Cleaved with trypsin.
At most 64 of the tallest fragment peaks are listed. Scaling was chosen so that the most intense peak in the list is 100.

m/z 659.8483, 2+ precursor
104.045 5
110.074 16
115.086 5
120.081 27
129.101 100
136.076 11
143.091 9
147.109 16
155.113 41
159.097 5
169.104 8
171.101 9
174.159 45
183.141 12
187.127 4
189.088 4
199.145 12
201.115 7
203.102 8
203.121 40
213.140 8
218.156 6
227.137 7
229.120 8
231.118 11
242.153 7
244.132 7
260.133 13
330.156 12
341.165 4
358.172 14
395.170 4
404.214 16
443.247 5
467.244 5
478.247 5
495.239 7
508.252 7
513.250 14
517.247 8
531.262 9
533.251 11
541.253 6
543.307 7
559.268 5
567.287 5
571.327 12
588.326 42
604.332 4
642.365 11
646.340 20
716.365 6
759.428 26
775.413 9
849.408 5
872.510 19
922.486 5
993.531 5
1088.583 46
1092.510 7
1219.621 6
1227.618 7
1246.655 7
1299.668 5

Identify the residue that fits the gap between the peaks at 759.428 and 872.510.
The spacing comes out at 113.082. That corresponds to leucine or isoleucine (L/I), residue mass 113.084.

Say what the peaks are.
[(129.101, "y1-H2O"), (203.121, "a2"), (231.118, "b2"), (404.214, "y4"), (443.247, "int(SELL)"), (533.251, "y5"), (646.340, "y6"), (759.428, "y7"), (872.510, "y8"), (1088.583, "y10"), (1219.621, "y11")]

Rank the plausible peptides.
VMSELLLEGEAK [high, 99%]
Further peaks fit a co-eluting peptide: EHQLPVAPIATDYPTVVK [z=3] - b3 395.170, b4 508.252, b7 775.413, y8 922.486, y9 993.531